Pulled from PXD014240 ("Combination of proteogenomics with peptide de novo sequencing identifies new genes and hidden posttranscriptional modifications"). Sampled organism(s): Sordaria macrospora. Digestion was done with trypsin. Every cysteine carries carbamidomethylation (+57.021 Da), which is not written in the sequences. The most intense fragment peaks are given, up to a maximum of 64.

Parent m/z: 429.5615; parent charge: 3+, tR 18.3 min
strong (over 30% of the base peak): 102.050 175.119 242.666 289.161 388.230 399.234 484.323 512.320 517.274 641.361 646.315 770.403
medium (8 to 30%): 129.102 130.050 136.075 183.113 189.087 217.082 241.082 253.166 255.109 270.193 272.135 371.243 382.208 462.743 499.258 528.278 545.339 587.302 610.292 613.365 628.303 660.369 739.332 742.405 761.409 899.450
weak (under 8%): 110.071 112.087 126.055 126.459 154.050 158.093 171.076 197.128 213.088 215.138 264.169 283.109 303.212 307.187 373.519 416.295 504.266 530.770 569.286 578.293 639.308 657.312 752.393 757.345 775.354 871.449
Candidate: IRELEEEVNR, 99%
PTMs: none
Precursor error: +0.0 ppm
Intensity explained: 71%
Bond coverage: 9 of 9
Order not fixed by the main ion series: none
Fragment ions: 112.087: Imm-R-NH3; 158.093: y1-NH3+; 175.119: y1+; 253.166: b2-NH3+; 270.193: b2+; 272.135: y2-NH3+; 289.161: y2+; 371.243: a3+; 382.208: b3-NH3+; 388.230: y3+; 399.234: b3+; 484.323: a4+; 499.258: y4-H2O+; 512.320: b4+; 517.274: y4+; 528.278: internal RELE; 578.293: y9-H2O++; 587.302: y9++; 613.365: a5+; 628.303: y5-H2O+; 641.361: b5+; 646.315: y5+; 742.405: a6+; 752.393: b6-H2O+; 757.345: y6-H2O+; 770.403: b6+; 775.354: y6+; 871.449: a7+; 899.450: b7+